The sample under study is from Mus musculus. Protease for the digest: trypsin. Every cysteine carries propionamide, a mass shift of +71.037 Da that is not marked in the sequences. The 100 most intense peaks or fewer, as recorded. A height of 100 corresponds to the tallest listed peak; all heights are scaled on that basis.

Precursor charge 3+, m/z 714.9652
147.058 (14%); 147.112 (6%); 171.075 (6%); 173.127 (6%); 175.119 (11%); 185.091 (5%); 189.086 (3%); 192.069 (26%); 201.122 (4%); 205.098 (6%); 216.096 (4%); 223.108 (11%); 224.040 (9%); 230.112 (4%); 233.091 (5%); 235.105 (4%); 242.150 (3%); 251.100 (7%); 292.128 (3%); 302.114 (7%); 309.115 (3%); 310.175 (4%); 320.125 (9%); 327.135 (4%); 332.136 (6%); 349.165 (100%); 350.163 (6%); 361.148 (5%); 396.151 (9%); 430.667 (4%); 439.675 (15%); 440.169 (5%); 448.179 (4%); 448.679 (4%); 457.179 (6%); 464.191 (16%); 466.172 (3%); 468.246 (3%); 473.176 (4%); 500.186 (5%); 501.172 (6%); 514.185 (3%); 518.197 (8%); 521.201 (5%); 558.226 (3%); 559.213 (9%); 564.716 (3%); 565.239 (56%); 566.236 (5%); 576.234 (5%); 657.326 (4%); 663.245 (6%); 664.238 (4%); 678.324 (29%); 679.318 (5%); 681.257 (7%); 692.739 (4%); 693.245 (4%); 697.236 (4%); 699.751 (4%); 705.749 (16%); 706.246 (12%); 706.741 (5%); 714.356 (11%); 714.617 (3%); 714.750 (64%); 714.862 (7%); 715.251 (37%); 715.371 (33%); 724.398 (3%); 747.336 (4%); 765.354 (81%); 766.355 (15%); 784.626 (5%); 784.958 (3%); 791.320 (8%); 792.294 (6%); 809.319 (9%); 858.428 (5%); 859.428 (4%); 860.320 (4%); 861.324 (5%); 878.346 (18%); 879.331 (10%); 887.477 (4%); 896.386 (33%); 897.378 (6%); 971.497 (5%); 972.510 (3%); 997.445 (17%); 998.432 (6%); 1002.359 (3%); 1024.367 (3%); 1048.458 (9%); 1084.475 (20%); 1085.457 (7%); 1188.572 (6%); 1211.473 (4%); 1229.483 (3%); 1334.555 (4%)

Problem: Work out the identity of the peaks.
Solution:
- y(1) +R, 175.12
- y(2) +C, 349.17
- y(3) +D, 464.19
- y(4) +T, 565.24
- y(5) +I, 678.32
- y(6) +S, 765.35
- y(7) +M, 896.39
- y(8) +T, 997.45
- y(9) +S, 1084.48
- y(11) +SY, 1334.56
- b(2) +QT, 230.11
- b(4) +NC, 518.20
- b(5) +Y, 681.26
- b(6) +Q, 809.32
- y(2)-NH3, 332.14
- y(6)-H2O, 747.34
- b(3)-NH3, 327.14
- b(4)-H2O, 500.19
- b(4)-NH3, 501.17
- b(5)-H2O, 663.25
- b(5)-NH3, 664.24
- b(6)-H2O, 791.32
- b(6)-NH3, 792.29
- b(7)-H2O, 878.35
- b(7)-NH3, 879.33
- b(10)-H2O, 1229.48
- int. ST-H2O, 171.08
- int. SI-CO, 173.13
- int. ST, 189.09
- int. SI, 201.12
- int. TN, 216.10
- int. SY-CO, 223.11
- int. SY-H2O, 233.09
- int. SY, 251.10
- int. YQ, 292.13
- int. STM-H2O, 302.11
- int. STM, 320.13
- int. CYQ, 466.17
- y(6) isotope, 766.36

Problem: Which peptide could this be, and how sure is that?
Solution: QTNCYQSYSTMSITDCR, probability 99%

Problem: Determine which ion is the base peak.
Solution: The peak at m/z 349.165 is the ion y(2), which here means the last 2 residues (CR), charge 1+.

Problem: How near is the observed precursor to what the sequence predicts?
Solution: Error -3.7 ppm vs. calculated m/z 714.9678.